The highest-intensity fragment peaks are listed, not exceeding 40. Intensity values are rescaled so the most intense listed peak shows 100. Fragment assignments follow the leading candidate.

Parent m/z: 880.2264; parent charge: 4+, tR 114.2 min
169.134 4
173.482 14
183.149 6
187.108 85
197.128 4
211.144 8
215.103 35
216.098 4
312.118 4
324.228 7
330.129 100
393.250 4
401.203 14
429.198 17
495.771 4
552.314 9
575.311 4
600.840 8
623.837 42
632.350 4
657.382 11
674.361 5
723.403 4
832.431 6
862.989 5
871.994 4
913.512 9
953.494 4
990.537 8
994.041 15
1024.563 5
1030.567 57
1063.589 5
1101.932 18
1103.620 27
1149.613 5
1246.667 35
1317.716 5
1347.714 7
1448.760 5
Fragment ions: 169.134 (int. VP-CO) | 183.149 (int. LP-CO) | 187.108 (a2) | 197.128 (int. VP) | 211.144 (int. LP) | 215.103 (b2) | 216.098 (int. SQ) | 312.118 (b3-H2O) | 324.228 (int. ILP) | 330.129 (b3) | 401.203 (a4) | 429.198 (b4) | 575.311 (y10++) | 623.837 (y11++) | 674.361 (y12++) | 832.431 (y15++) | 953.494 (y8) | 994.041 (y18++) | 1030.567 (y30+++) | 1063.589 (y31+++) | 1101.932 (y32+++) | 1149.613 (y10) | 1246.667 (y11) | 1347.714 (y12) | 1448.760 (y13)
Best hit: DVDVPVIGGHAGSTILPLLSQTTPPVTFTEAEKK
Match confidence: strong, 90%
Modified residues: none
Chemical formula: C158H257N39O51
Theoretical neutral mass: 3516.8716 Da
Matched intensity: 80%
Protein match: malate dehydrogenase (MDH2, P93106)
Position in protein: 203-236
Organism: Chlamydomonas reinhardtii

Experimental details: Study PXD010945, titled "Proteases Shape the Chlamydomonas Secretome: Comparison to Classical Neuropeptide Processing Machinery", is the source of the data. Derived from Chlamydomonas reinhardtii. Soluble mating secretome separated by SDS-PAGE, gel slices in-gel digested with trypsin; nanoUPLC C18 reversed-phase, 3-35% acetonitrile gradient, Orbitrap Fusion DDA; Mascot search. Experimental condition: material: soluble secretome of mating gametes; extract: SDS-PAGE gel slice, tryptic digest. Proteins were subjected to digestion with trypsin. Acquisition details: instrument Orbitrap Fusion, fragmentation HCD.